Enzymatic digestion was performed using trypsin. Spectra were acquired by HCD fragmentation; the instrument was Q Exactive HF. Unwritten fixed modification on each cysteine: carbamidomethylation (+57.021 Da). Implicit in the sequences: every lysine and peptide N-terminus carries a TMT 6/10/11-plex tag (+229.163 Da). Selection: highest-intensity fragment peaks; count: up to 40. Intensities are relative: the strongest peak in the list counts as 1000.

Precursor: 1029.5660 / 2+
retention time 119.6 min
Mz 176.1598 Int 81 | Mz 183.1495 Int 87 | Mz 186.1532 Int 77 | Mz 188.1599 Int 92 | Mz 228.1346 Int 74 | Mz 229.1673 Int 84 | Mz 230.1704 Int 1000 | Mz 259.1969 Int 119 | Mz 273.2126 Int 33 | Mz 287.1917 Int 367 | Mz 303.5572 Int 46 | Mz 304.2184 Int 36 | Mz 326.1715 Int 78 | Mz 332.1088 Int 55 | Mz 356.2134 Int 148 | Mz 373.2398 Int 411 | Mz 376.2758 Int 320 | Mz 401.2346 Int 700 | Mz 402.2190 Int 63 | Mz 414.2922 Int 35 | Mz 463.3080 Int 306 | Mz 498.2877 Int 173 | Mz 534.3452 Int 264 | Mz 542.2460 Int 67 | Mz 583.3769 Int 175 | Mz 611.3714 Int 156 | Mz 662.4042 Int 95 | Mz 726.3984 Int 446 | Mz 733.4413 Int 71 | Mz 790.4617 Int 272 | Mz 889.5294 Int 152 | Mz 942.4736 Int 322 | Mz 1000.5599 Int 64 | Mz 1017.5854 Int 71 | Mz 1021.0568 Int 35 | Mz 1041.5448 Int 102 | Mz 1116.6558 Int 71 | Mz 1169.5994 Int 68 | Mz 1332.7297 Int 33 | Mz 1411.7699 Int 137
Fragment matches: 376.2758: y1+, 463.3080: y2+, 534.3452: y3+, 662.4042: y4+, 733.4413: y5+, 790.4617: y6+, 889.5294: y7+, 1017.5854: y8+, 1116.6558: y9+, 1332.7297: y11+, 287.1917: b1+, 401.2346: b2+, 498.2877: b3+, 611.3714: b4+, 726.3984: b5+, 942.4736: b7+, 1041.5448: b8+, 1169.5994: b9+, 1000.5599: y8-NH3+, 259.1969: a1+, 373.2398: a2+, 583.3769: a4+, 1021.0568: precursor-NH3++, 228.1346: internal-VQ, 326.1715: internal-PLD, 332.1088: internal-DTD, 542.2460: internal-PLDTD, 230.1704: whole tag
Proposed peptide: GNPLDTDVQVGAQASK
Certainty: confident
PTMs: only the fixed ones; Formula: C82[13C]8H150N22[15N]2O30; Error: +0.8 ppm; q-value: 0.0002; Measured neutral mass: 2057.117 Da